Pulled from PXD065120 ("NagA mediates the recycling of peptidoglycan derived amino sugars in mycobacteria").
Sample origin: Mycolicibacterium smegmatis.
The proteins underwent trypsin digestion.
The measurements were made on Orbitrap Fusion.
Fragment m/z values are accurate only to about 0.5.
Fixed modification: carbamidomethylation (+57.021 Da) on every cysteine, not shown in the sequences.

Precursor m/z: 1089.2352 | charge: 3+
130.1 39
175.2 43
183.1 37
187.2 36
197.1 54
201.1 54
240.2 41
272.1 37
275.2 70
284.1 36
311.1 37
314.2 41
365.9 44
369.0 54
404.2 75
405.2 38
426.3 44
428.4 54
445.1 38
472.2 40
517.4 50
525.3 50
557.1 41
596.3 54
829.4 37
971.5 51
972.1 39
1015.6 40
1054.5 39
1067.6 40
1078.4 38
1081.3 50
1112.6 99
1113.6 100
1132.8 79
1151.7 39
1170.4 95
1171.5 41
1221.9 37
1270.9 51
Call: AAVDSVAAERPGLAITTSSLNEPADQALIEAGK
Certainty: 0.60
Neutral mass: 3264.684 Da
Identified fragments: 1112.6 (y11); 404.2 (y4); 275.2 (y3); 596.3 (b7-H2O); 517.4 (y5); 1015.6 (y10); 1067.6 (b11); 829.4 (y8)